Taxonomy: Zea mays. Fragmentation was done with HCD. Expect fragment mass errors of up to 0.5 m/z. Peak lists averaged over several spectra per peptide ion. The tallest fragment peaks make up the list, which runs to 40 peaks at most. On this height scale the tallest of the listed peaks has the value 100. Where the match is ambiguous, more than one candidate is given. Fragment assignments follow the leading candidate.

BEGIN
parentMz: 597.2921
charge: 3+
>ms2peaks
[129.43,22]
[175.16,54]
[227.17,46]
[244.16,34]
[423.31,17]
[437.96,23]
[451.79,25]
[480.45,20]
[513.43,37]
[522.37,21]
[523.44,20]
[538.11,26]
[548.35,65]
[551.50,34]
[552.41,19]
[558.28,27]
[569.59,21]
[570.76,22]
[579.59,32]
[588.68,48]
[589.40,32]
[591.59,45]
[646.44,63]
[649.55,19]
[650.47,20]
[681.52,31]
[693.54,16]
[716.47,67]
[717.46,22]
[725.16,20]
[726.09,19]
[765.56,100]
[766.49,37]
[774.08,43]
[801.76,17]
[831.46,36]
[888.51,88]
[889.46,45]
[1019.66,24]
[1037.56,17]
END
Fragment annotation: y1 175.16; b2-NH3 227.17; b2 244.16; b8++ or y12+++ 451.79; b9++ 480.45; y9++ 513.43; b10++ 538.11; b5 551.50; y10++ 570.76; parent-H2O+++ 591.59; b6 650.47; y6 716.47; y6 M+1 717.46; b7 765.56; b7 M+1 766.49; y14++ 774.08; y7 831.46; y8 888.51; y8 M+1 889.46
Sequences that fit:
#1 SRPPIVDHGDGSYSFR [very high, 99%]
PTMs: none; Elemental formula: C78H116N24O25; Intensity explained: 58%; Order taken from the database: S1-R2, P3-I5, G11-F15